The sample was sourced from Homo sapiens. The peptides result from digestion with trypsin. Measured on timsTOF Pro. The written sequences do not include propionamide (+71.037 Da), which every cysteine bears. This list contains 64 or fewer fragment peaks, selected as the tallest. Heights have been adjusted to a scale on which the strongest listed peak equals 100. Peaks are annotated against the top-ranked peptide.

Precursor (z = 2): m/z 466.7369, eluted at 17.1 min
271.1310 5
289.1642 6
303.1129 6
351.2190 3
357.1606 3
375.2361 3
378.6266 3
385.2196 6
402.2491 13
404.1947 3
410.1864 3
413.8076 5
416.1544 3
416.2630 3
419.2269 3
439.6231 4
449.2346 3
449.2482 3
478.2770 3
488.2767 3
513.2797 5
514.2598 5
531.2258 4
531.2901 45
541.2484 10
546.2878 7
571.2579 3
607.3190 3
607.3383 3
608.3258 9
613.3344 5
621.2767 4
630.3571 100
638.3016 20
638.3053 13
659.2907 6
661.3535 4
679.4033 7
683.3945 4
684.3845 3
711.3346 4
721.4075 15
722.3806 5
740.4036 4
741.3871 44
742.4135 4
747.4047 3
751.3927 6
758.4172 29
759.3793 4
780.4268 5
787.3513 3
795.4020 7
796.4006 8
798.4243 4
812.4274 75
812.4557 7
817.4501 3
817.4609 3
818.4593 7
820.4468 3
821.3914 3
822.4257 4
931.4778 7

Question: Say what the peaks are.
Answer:
- 289.1642: y2
- 303.1129: b2
- 385.2196: y3-NH3
- 402.2491: y3
- 513.2797: y4-H2O
- 514.2598: y4-NH3
- 531.2258: b4
- 531.2901: y4
- 613.3344: y5-NH3
- 630.3571: y5
- 740.4036: y6-H2O
- 741.3871: y6-NH3
- 758.4172: y6

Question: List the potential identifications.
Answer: CQVELNR
Est. probability: 99%

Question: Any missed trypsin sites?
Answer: There are none.

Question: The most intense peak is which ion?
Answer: That peak, m/z 630.3571, is y5: the last 5 residues (VELNR), charge 1+.